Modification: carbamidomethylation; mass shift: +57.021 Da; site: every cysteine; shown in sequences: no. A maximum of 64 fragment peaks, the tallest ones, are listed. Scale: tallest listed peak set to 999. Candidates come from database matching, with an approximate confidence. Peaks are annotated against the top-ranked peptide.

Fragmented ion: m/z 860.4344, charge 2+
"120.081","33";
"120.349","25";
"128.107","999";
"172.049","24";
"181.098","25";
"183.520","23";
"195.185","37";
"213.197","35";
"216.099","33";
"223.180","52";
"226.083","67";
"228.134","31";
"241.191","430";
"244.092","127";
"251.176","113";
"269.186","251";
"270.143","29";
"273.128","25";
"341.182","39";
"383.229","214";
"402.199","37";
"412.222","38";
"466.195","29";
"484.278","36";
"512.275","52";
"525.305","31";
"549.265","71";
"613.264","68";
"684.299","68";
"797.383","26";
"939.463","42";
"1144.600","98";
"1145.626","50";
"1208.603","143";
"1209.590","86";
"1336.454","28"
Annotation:
120.081 → F immonium
128.107 → a1
216.099 → int(NE-28)
226.083 → int(NE-18)
228.134 → int(IN)
241.191 → a2
244.092 → int(NE)
251.176 → b2-18
269.186 → b2
270.143 → int(PTA)
341.182 → int(PTAA)
383.229 → b3
402.199 → y4-64
412.222 → int(PTAAA)
466.195 → y4
484.278 → a4
512.275 → b4
525.305 → int(PTAAAL)
549.265 → y5-64
613.264 → y5
684.299 → y6
797.383 → y7
939.463 → y9
1144.600 → y12-64
1208.603 → y12
First choice: (+42.01)-IINEPTAAALAFGM(+15.99)DK (strong, 90%)
Modifications: acetylation on the N-terminus and oxidation on M14
Chemical formula: C76H122N18O25S
Calculated monoisotopic mass: 1718.8549 Da
Precursor error: -0.4 ppm
Bond coverage: 8 of 15

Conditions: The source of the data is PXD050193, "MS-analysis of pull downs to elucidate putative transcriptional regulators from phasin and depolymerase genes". Organism(s): Cupriavidus necator H16. Sample conditions: strain: Re2058/pCB113 (derived from H16); material: promoter pull-down eluate from crude protein extract; medium: mineral salts medium with canola oil and urea; treatment: promoter DNA pull-down. Proteins were cut into peptides with trypsin. Acquisition instrument: Q Exactive HF. The peak lists were processed by MaxQuant, which moves fragments of known charge to their 1+ m/z.